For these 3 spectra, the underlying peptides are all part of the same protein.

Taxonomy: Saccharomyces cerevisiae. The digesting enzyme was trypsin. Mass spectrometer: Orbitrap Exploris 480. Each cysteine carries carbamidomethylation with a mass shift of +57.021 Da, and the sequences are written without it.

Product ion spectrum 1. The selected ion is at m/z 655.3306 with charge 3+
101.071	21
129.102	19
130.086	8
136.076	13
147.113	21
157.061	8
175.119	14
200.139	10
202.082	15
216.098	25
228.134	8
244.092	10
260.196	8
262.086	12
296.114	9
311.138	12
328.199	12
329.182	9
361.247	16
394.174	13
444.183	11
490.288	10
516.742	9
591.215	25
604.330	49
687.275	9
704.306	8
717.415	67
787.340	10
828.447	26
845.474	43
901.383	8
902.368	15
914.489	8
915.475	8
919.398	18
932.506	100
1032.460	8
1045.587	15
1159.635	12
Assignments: {"y(1)": 147.113, "y(2)": 260.196, "y(3)": 361.247, "y(4)": 490.288, "y(5)": 604.330, "y(6)": 717.415, "y(7)": 845.474, "y(8)": 932.506, "y(9)": 1045.587, "y(10)": 1159.635, "b(2)": 202.082, "b(4)": 444.183, "b(5)": 591.215, "b(6)": 704.306, "b(8)": 919.398, "y(1)-H2O": 129.102, "y(1)-NH3": 130.086, "y(7)-NH3": 828.447, "y(8)-H2O": 914.489, "y(8)-NH3": 915.475, "b(6)-NH3": 687.275, "b(7)-H2O": 787.340, "b(8)-H2O": 901.383, "b(8)-NH3": 902.368, "int NL-CO": 200.139, "int TN": 216.098, "int NL": 228.134, "int NE": 244.092, "int NM(+15.99)": 262.086, "int LTN": 329.182, "Imm-Q": 101.071}
Candidates, best first: {"SNQNM(+15.99)LTNLSQLNETLK": 0.99}

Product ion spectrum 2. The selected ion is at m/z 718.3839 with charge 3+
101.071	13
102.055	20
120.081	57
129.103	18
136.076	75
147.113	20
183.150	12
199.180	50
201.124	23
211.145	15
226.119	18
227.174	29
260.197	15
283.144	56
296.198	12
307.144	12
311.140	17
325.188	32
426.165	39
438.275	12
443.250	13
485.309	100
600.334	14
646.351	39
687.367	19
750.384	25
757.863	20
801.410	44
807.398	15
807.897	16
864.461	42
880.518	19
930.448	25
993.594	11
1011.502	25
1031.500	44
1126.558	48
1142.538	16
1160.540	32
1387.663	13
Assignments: {"y(1)": 147.113, "y(2)": 260.197, "y(4)": 485.309, "y(5)": 600.334, "y(6)": 687.367, "y(7)": 801.410, "y(8)": 930.448, "y(9)": 1031.500, "y(10)": 1160.540, "y(12)": 1387.663, "b(2)": 227.174, "b(8)": 880.518, "b(9)": 993.594, "y(1)-H2O": 129.103, "y(10)-H2O": 1142.538, "b(3)-H2O": 296.198, "a(2)": 199.180, "int PL-CO": 183.150, "int LS": 201.124, "int PL": 211.145, "int PQ": 226.119, "int PLN": 325.188, "int LSLE": 443.250, "Imm-Q": 101.071, "Imm-E": 102.055}
Candidates, best first: {"ILSLEPLNIETENSDPQLK": 0.99}
Likely co-fragmented peptide: FYDFFAGSQNLK, charge 2, m/z 718.85; its peaks: b(2) 311.140, b(3) 426.165, y(6) 646.351, y(8) 864.461, y(10) 1126.558

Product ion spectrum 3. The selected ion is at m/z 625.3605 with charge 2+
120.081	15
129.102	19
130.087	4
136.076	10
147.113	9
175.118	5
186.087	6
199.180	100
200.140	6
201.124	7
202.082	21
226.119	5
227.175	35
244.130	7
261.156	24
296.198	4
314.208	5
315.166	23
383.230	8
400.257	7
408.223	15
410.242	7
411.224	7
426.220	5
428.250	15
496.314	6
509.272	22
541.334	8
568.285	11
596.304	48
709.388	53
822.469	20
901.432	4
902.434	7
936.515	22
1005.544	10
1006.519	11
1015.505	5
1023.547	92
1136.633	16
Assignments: {"y(1)": 147.113, "y(2)": 261.156, "y(3)": 408.223, "y(4)": 509.272, "y(5)": 596.304, "y(6)": 709.388, "y(7)": 822.469, "y(8)": 936.515, "y(9)": 1023.547, "y(10)": 1136.633, "b(2)": 227.175, "b(3)": 314.208, "b(4)": 428.250, "b(5)": 541.334, "y(1)-H2O": 129.102, "y(1)-NH3": 130.087, "y(2)-NH3": 244.130, "y(9)-H2O": 1005.544, "y(9)-NH3": 1006.519, "b(3)-H2O": 296.198, "b(4)-H2O": 410.242, "b(4)-NH3": 411.224, "a(2)": 199.180, "a(4)": 400.257, "int LS": 201.124, "int SN": 202.082, "int LSN": 315.166, "Imm-F": 120.081}
Candidates, best first: {"LLSNLLSTFNK": 0.99}

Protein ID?
MICOS complex subunit MIC60 (MIC60, P36112).

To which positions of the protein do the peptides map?
ILSLEPLNIETENSDPQLK (129-147), SNQNMLTNLSQLNETLK (178-194), LLSNLLSTFNK (359-369).

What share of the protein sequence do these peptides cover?
9% (47 of 540 residues).